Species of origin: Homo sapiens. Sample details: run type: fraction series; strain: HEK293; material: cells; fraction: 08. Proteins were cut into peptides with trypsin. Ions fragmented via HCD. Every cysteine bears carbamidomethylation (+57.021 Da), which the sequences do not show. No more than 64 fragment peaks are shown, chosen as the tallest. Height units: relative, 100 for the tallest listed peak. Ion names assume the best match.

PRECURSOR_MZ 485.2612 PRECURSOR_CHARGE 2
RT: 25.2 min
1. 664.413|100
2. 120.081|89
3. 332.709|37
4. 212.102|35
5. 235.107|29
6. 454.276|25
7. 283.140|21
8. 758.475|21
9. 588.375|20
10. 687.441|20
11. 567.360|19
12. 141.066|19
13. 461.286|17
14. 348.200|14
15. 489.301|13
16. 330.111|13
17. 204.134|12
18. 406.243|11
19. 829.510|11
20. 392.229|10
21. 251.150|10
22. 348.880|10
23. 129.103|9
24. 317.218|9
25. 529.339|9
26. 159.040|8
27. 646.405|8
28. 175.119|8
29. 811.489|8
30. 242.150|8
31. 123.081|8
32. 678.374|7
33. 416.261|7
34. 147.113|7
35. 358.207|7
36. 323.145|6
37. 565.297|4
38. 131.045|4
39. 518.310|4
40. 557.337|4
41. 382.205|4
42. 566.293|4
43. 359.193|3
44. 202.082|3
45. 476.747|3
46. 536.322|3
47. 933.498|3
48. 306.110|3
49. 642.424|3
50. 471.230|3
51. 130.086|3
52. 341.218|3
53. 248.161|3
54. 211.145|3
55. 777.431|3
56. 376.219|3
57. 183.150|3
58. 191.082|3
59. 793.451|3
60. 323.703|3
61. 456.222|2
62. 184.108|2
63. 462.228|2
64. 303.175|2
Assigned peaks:
120.081: imm. F
129.103: y1-H2O
130.086: y1-NH3
131.045: a1
147.113: y1
159.040: b1
183.150: internal PL-CO
204.134: y2
211.145: internal PL
251.150: internal LH
306.110: b2
317.218: y3
332.709: y6^2
348.200: internal PLH
406.243: y7^2
454.276: y4
461.286: internal PLHL
476.747: prec-NH3^2
518.310: internal PLHLG
567.360: y5
664.413: y6
811.489: y7
Interpretation: (+43.01)-DFPLHLGK (very strong, 99%)
Mods: carbamylation on the N-terminus
Explained intensity: 53%
Bond coverage: 7 of 7
Protein match: Mediator of DNA damage checkpoint protein 1 (MDC1, Q14676)
Species: Homo sapiens